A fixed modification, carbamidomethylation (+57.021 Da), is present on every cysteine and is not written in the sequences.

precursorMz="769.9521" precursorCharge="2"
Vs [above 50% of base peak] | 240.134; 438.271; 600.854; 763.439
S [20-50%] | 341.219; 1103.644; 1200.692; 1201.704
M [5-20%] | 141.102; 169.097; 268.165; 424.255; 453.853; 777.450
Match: VPAAPPTKPEIPPPK
How sure: fairly high
Elemental formula: C73H119N17O19
Theoretical neutral mass: 1537.8868 Da
Mass error: +1.8 ppm
Backbone bonds with an ion: 6 of 14
Protein match: Titin (Ttn, A2ASS6)
Ion assignments: 141.102 [int PA-CO]; 169.097 [int PA]; 240.134 [int PAA]; 268.165 [b3]; 341.219 [y3]; 424.255 [int PPTK]; 438.271 [y4]; 600.854 [y11^2+]; 777.450 [y7]; 1103.644 [y10]; 1200.692 [y11]; 1201.704 [y11 isotope]

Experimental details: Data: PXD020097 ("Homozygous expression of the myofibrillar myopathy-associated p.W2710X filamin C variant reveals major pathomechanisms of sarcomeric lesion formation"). Organism(s): Mus musculus. The study examines homozygous knock-in mice carrying the myofibrillar myopathy-associated filamin C p.W2711X truncation to uncover mechanisms of sarcomeric lesion formation. Type I and type II fibers were laser-microdissected from soleus muscle of homozygous and wild-type mice and compared by label-free spectral-counting proteomics. Sample details: material: soleus muscle fiber sarcoplasm, laser-microdissected; extract: tryptic digest. enzyme=trypsin. Mass spectrometer used: Q Exactive.